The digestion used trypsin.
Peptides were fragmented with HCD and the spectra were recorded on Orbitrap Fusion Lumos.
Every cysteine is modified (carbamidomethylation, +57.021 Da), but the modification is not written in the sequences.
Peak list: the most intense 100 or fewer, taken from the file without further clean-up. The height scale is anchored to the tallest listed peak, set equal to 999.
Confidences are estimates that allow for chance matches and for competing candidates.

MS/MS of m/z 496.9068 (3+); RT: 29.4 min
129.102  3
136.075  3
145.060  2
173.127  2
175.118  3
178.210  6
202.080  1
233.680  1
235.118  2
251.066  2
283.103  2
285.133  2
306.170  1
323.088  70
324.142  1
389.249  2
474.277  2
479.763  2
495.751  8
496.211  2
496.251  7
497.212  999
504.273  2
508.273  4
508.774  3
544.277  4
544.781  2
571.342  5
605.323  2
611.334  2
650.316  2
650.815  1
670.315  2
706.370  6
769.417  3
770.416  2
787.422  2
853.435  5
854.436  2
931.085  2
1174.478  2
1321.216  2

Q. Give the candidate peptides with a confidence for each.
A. DGQTPHFTTDLTR 0.99

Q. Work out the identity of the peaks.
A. 145.060 is a2, 175.118 is y1, 283.103 is b3-H2O, 389.249 is y3, 504.273 is y4, 544.277 is y9++, 544.781 is y9++ M+1, 605.323 is y5, 650.316 is y11-NH3++, 650.815 is y11-NH3++ M+1, 706.370 is y6, 853.435 is y7, 854.436 is y7 M+1

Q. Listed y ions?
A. y1, y3, y4, y5, y6, y7 and y9.

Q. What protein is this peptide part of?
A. Serine aminopeptidase S33 domain-containing protein (MSMEI_2550, I7FJU5), residues 134 to 146; number of other genes with the same peptide: 1.

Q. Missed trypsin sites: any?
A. No, none.

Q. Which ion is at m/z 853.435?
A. The peak at m/z 853.435 is y7: the last 7 residues (FTTDLTR), charge 1+.